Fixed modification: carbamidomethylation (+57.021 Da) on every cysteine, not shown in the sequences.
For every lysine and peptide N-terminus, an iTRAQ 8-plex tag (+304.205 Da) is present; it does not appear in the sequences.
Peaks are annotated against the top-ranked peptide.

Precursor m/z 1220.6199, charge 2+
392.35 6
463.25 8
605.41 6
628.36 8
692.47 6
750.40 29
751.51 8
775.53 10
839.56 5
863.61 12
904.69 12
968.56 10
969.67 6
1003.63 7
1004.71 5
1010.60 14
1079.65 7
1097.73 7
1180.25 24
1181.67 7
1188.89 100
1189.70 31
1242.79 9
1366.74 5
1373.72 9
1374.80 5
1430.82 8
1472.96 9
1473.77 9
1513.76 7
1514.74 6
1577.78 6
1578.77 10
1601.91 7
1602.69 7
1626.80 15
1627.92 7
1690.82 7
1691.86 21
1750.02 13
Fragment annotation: y_5 at 605.41; y_6 +S at 692.47; y_7 +F at 839.56; y_8 +E at 968.56; y_12 at 1430.82; y_13 +F at 1577.78; y_14 +I at 1690.82; b_1 +S at 392.35; b_2 +A at 463.25; b_5 +ATD at 750.40; b_6 +I at 863.61; b_7 +F at 1010.60; b_8 +S at 1097.73; b_10 +YL at 1373.72; b_11 +V at 1472.96; b_12 +E at 1601.91; b_8-H2O at 1079.65; b_9-H2O at 1242.79; b_5 M+1 at 751.51; y_8 M+1 at 969.67; b_10 M+1 at 1374.80; b_11 M+1 at 1473.77
Proposed peptide: SAATDIFSYLVEFSPSM(+15.99)VR 99%
Formula: C103[13C]7H170N25[15N]O34S; Calculated mass: 2439.2299 Da; Share of listed intensity explained: 39%; Backbone bonds with an ion: 11 of 18; Order not shown by the fragments: A3-D5, Y9-L10, P15-R19

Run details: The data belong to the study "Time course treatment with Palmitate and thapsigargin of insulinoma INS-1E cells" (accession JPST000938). Biological source: Rattus rattus. Sample details: material: INS-1E insulinoma cells; strain: INS-1E. Enzymatic digestion was performed using trypsin. Setup: LTQ Orbitrap Velos, CID. Fragment m/z values are accurate only to about 0.5.